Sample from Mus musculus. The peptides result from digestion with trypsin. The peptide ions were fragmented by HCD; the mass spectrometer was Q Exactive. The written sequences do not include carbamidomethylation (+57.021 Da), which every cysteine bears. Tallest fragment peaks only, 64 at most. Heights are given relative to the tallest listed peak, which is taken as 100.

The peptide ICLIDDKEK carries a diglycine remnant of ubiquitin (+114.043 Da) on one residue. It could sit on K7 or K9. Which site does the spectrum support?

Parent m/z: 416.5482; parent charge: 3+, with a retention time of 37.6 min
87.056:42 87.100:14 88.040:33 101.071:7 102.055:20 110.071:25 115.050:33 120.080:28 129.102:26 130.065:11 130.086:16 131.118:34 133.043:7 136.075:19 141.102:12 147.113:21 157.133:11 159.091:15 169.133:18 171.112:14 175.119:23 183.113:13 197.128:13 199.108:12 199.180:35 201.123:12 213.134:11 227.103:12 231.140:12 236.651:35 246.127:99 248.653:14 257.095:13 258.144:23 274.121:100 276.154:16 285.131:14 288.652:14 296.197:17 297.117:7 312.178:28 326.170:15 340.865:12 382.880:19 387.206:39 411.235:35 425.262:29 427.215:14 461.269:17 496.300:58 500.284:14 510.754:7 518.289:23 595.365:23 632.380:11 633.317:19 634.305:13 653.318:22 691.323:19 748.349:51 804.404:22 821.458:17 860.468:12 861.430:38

Modified at K7: ICLIDDK[GG]EK. The ions y1 at 147.113 and y2 at 276.154 fit K7 and not K9.

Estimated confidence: 99%
Peaks accounted for: b2 (274.12), a2 (246.13), y5 (748.35), b3 (387.21), y6 (861.43), imm(D) (88.04), y1-H2O (129.10), y3 (518.29), y2-H2O (258.14), y1 (147.11), imm(E) (102.06), y4 (633.32), y1-NH3 (130.09), y2 (276.15), b4 (500.28), imm(C(cam)) (133.04)